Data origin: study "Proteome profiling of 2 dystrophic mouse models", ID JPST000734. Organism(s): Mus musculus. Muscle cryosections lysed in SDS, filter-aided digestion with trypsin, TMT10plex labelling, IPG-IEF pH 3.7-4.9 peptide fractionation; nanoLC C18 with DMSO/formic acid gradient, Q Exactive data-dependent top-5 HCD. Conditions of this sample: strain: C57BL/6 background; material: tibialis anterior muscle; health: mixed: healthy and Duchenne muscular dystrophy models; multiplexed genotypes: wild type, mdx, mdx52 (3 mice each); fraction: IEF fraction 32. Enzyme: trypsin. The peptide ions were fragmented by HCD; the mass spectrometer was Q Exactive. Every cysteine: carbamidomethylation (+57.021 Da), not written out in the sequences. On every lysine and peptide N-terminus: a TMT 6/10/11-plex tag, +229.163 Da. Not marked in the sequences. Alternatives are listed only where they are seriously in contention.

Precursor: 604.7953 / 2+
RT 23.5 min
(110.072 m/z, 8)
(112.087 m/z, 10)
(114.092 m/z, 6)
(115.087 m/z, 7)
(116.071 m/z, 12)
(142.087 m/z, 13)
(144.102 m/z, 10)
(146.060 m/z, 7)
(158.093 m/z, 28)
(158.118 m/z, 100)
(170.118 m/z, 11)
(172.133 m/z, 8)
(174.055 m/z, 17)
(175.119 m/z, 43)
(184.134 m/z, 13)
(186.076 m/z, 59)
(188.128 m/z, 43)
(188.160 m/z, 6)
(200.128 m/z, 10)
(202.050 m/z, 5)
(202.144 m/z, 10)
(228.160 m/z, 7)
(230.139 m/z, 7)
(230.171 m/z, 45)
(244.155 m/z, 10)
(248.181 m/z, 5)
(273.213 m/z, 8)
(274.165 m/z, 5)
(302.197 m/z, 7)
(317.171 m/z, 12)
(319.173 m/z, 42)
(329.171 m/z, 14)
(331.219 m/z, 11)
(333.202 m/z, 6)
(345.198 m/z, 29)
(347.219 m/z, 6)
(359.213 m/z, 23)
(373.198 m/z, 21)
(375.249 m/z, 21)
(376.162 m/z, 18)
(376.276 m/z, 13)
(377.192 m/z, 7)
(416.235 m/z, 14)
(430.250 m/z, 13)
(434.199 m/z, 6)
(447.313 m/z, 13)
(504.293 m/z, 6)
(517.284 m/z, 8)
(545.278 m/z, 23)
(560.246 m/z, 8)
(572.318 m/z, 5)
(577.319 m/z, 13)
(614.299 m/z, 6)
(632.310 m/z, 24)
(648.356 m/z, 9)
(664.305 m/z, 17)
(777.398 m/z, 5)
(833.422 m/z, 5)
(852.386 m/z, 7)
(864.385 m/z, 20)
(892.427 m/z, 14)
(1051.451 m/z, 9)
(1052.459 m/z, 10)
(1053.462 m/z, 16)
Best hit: DAESPSW[Dioxidation]R (prob. 90%)
Modified residues: dioxidation on W7; Elemental formula: C48[13C]4H78N13[15N]O19; Matched intensity: 29%; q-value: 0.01; Protein match: Unconventional myosin-Ic (Myo1c, Q9WTI7); Stretches of unproven order: P5-W7
Matched peaks: 112.087 [immonium R-NH3], 158.093 [y1-NH3], 175.119 [y1], 230.171 [cleaved tag], 345.198 [b1], 376.162 [y2-NH3], 416.235 [b2], 517.284 [a3], 545.278 [b3], 560.246 [y4-NH3], 614.299 [b4-H2O], 632.310 [b4], 664.305 [y5], 864.385 [y7]